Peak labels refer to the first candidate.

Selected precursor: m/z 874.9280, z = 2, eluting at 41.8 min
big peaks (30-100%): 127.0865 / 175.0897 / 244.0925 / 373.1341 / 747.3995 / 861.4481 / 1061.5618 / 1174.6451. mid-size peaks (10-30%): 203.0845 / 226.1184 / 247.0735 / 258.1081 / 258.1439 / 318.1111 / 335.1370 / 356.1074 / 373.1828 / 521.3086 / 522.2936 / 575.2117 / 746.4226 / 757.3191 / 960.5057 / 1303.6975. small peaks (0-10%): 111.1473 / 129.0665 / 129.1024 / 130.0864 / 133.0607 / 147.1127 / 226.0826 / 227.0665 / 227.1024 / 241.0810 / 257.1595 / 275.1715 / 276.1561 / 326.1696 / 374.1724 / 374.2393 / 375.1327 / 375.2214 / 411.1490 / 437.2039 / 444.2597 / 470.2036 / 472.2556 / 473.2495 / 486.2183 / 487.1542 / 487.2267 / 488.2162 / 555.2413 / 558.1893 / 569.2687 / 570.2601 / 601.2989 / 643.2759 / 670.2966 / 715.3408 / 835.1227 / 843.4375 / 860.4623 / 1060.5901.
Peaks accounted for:
147.1127	y1+
275.1715	y2+
374.2393	y3+
521.3086	y4+
747.3995	y6+
861.4481	y7+
960.5057	y8+
1061.5618	y9+
1174.6451	y10+
1303.6975	y11+
203.0845	b2+
318.1111	b3+
575.2117	b5+
129.1024	y1-H2O+
130.0864	y1-NH3+
257.1595	y2-H2O+
258.1439	y2-NH3+
558.1893	b5-NH3+
175.0897	a2+
227.1024	internal PQ(deam)
244.0925	internal DQ
247.0735	internal MD
258.1081	internal QE
373.1341	internal DQE
374.1724	internal PQ(deam)F
375.1327	internal MDQ
486.2183	internal DQEI
488.2162	internal NPQ(deam)F
601.2989	internal PQ(deam)FVQ
Interpretation: AMDQEITVNPQ(deam)FVQK
Match confidence: 65%
Alternatives: AMDQEITVN(deam)PQFVQK - 30%
Taxon: Homo sapiens
Observed mass: 1747.841 Da

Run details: This one is from Homo sapiens. enzyme=trypsin. The spectra were recorded with HCD fragmentation.